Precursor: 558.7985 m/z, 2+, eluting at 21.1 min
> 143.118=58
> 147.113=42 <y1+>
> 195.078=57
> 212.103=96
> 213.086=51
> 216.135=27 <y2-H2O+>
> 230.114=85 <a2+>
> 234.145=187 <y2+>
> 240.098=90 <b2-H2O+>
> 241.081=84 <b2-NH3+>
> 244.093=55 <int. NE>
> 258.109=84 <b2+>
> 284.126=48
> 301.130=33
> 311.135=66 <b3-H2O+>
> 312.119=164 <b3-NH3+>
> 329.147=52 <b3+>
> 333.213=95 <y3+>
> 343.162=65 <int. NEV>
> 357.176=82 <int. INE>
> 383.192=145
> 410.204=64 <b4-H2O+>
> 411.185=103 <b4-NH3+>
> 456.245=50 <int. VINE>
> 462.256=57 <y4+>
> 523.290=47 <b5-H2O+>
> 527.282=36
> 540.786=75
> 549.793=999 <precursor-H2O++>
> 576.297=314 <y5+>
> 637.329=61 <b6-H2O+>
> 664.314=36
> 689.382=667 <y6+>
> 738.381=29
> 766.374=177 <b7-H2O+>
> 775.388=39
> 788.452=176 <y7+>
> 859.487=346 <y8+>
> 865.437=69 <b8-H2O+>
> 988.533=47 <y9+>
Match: QEAVINEVSK 99%
Precursor mass error: +0.2 ppm
Explained intensity: 86%
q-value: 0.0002

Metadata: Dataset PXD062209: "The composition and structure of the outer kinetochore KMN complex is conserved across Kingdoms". Biological source: Arabidopsis thaliana. The sample: material: cell suspension culture; extract: GSrhino affinity purification, on-bead digest. Digestion enzyme: trypsin. Instrument for these spectra: Q Exactive.